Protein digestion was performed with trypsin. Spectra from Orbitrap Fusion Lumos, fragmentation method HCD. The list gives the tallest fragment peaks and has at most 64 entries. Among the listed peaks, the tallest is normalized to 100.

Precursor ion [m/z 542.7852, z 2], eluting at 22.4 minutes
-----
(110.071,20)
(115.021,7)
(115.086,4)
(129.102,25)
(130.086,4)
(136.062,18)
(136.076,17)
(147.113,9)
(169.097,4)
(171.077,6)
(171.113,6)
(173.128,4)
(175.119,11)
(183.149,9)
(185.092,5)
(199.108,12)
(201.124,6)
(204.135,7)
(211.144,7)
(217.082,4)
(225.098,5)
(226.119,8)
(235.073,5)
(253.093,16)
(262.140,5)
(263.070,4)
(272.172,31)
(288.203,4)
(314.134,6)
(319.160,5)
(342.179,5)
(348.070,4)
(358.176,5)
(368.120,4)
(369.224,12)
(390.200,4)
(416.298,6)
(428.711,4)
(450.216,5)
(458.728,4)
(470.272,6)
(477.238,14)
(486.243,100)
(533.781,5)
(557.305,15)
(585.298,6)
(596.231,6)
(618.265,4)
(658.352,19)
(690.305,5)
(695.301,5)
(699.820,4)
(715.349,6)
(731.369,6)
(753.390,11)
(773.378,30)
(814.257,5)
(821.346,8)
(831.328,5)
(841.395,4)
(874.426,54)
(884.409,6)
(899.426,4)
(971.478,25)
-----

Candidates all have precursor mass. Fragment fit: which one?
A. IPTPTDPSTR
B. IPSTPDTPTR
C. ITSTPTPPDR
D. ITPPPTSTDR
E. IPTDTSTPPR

Best fit: E
b and y ions that find a matching peak: 6 for A, 5 for B, 4 for C, 4 for D and 11 for E.

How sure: confident
Interpreted peaks: y1 (175.12), y2 (272.17), y3 (369.22), y4 (470.27), y5 (557.31), y6 (658.35), y7 (773.38), y8 (874.43), y9 (971.48), y9++ (486.24), b2 (211.14), y8-H2O++ (428.71), y9-H2O++ (477.24), a2 (183.15), p-H2O++ (533.78), int(PT-CO) (171.11), int(PT) (199.11), int(TD) (217.08), int(PTD) (314.13)